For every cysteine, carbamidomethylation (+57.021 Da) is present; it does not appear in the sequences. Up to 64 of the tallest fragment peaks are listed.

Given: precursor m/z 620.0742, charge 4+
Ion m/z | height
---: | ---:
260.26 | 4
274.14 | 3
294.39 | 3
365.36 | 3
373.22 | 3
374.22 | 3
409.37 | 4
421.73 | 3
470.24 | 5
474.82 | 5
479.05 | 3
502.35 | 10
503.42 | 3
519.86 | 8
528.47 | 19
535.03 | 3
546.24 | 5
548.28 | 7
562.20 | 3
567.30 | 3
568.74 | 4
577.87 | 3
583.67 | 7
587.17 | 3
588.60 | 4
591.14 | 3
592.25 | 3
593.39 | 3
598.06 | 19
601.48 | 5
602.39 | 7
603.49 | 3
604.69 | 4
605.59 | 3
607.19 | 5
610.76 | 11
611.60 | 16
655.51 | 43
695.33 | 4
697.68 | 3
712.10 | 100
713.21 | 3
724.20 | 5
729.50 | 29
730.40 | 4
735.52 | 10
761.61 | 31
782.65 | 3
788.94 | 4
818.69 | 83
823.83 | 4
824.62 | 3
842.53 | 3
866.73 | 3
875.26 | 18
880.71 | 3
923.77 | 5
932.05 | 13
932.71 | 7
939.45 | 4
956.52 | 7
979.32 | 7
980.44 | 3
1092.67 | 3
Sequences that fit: {"ICNNLNINVLDVIEMANKHPR": 0.99}
Theoretical neutral mass: 2476.2679 Da
Share of listed intensity explained: 66%
Cleavages seen: 10 of 20
Protein's organism: Staphylococcus aureus
Neutral mass: 2476.268 Da
Order taken from the database: I1-C2, V12-K18, H19-R21
Assignments: 712.10 -> y12²⁺; 818.69 -> y14²⁺; 655.51 -> y11²⁺; 761.61 -> y13²⁺; 729.50 -> b6; 598.06 -> y10²⁺; 528.47 -> b9²⁺; 875.26 -> y15²⁺; 932.05 -> y16²⁺; 735.52 -> y19³⁺; 502.35 -> b4; 956.52 -> b8; 409.37 -> y3; 730.40 -> b6 M+1; 503.42 -> b4 M+1; 842.53 -> b7; 274.14 -> b2

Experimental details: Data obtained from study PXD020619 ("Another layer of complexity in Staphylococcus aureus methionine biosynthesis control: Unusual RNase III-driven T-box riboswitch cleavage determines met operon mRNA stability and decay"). Material from Staphylococcus aureus subsp. aureus str. Newman was analysed. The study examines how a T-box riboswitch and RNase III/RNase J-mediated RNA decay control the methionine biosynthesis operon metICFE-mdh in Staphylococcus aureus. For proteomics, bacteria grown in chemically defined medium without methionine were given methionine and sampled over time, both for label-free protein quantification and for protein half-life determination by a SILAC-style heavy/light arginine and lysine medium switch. Conditions of this sample: strain: Newman; material: cells; medium: chemically defined medium without methionine; treatment: methionine addition after methionine deprivation; dose: 10 mM methionine; time: 240 min after methionine addition; method: Orbitrap Elite, label-free. Proteins were cut into peptides with trypsin. Ions fragmented via CID. Expect fragment mass errors of up to 0.5 m/z.